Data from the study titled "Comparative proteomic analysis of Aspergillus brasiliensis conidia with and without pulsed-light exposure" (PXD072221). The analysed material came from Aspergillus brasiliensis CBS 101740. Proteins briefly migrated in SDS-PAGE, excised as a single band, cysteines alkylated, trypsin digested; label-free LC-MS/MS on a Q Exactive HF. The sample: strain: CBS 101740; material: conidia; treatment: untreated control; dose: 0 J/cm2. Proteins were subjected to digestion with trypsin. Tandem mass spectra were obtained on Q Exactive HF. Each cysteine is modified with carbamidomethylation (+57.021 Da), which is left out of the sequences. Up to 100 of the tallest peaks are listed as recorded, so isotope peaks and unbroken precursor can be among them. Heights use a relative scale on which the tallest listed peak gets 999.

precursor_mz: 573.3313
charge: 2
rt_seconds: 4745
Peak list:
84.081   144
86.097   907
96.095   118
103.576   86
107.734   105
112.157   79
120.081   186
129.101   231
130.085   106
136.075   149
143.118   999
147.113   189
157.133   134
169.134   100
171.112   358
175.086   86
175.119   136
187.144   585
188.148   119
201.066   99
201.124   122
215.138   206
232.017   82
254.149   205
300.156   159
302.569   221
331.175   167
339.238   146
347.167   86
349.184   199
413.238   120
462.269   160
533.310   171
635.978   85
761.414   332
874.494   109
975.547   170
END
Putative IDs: {"GITIDIALW[Oxidation]K": 0.90}
Modified residues: oxidation on W9 | Molecular formula: C54H88N12O15 | Intensity explained: 74% | Bonds covered: 7 of 9 | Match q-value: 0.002 | From protein: Elongation factor 1-alpha (ASPBRDRAFT_180763, A0A1L9UG37) | Residues: 71-80 | Measured neutral mass: 1144.648 Da
Matched peaks: 84.08 is imm(K-NH3), 86.10 is imm(L/I), 129.10 is y1-H2O, 130.09 is y1-NH3, 143.12 is a2, 147.11 is y1, 171.11 is b2, 187.14 is IT-CO internal, 188.15 is IT-CO internal isotope, 215.14 is IT internal, 254.15 is b3-H2O, 300.16 is DIA internal, 331.18 is y2-H2O, 349.18 is y2, 413.24 is IDIA internal, 462.27 is y3, 533.31 is y4, 761.41 is y6, 874.49 is y7, 975.55 is y8